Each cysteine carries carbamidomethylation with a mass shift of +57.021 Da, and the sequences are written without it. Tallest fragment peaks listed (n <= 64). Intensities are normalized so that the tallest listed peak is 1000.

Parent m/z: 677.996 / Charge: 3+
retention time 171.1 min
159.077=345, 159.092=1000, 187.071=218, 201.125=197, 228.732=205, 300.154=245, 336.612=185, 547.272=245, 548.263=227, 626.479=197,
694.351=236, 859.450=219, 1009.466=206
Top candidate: GEIAYAASFIEWFAEEAK
Conf.: 0.90
Also possible: none in contention
Modifications: none
Formula: C96H134N20O29
Theoretical neutral mass: 2030.9626 Da
Matched intensity: 72%
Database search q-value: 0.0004
Source protein: Succinate-semialdehyde dehydrogenase I, NADP-dependent (gabD, Q1LDH2)
Protein's organism: Cupriavidus metallidurans
Precursor neutral mass: 2030.966 Da
Order not fixed by the main ion series: G1-E2, A4-I10, E11-W12, A14-K18
What each peak is: 159.077 = a(2) | 159.092 = immonium W | 187.071 = b(2) | 201.125 = y(2)-NH3 | 300.154 = b(3) | 547.272 = y(5) | 694.351 = y(6) | 1009.466 = y(8)

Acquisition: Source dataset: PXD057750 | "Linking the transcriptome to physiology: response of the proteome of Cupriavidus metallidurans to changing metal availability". Organism: Cupriavidus metallidurans CH34. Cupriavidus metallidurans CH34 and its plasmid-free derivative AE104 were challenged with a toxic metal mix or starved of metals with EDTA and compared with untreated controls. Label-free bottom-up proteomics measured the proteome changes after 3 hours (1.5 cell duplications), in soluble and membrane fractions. The sample: medium: Tris-buffered mineral salt medium with sodium gluconate. The enzyme used for digestion was trypsin. Tandem mass spectra were obtained on Orbitrap Exploris 480 by means of HCD fragmentation.